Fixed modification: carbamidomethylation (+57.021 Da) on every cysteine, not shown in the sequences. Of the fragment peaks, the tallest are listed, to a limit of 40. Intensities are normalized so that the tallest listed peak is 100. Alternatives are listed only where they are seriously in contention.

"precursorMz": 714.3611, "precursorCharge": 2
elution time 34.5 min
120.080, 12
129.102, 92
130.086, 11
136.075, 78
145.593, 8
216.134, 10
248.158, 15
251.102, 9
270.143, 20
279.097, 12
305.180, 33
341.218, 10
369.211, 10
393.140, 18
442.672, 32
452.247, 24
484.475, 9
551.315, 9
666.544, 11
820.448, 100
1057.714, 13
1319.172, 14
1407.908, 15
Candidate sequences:
1. YDNSKPTAVFGTK (confidence 99%)
Elemental formula: C64H98N16O21
Calculated mass: 1426.7092 Da
Mass error: -1.1 ppm
Intensity explained: 80%
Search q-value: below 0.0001
Measured neutral mass: 1426.708 Da
Stretches of unproven order: Y1-D2, S4-K5, P6-A8, T12-K13
Identified fragments:
120.080 → F immonium
129.102 → y1-H2O
130.086 → y1-NH3
136.075 → Y immonium
216.134 → int. SK
248.158 → y2
251.102 → a2
270.143 → int. PTA
279.097 → b2
305.180 → y3
369.211 → int. PTAV
393.140 → b3
452.247 → y4
551.315 → y5
820.448 → y8

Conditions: The sample: material: cell pellet. The protease here was trypsin. For these measurements the instrument was Q Exactive.